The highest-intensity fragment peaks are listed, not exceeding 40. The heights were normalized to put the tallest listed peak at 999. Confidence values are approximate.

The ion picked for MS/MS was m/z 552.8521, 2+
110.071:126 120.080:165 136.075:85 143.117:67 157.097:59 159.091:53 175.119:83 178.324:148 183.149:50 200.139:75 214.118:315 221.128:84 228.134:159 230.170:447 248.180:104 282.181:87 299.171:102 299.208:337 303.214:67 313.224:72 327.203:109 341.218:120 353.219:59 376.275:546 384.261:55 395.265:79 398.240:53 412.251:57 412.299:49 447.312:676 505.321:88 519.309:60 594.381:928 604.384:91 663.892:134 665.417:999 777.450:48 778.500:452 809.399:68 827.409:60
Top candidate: VGGLLAFAK(+229.16)
Estimated confidence: 99%
Alternatives: none found
Mods: a TMT 6/10/11-plex tag on K9
Elemental formula: C50[13C]4H90N11[15N]O12
Calculated monoisotopic mass: 1103.6906 Da
Intensity explained: 72%
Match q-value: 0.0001
Source protein: DNA polymerase delta catalytic subunit (POLD1, P28340)
Protein positions: 999-1007
Species: Homo sapiens
Measured neutral mass: 1103.690 Da
Residues the ladder does not order: V1-G2
Fragment matches: y1 (376.28), y2 (447.31), y3 (594.38), y4 (665.42), y5 (778.50), b2 (157.10), b3 (214.12), b4 (327.20), a4 (299.21), int GGL (228.13), int GGLL (341.22), imm(F) (120.08), cleaved tag (230.17)

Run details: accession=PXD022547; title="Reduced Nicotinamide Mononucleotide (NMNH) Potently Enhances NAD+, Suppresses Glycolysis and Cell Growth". Organism(s): Homo sapiens. The digest was prepared with trypsin. Note that the data were acquired on Orbitrap Fusion Lumos with HCD fragmentation.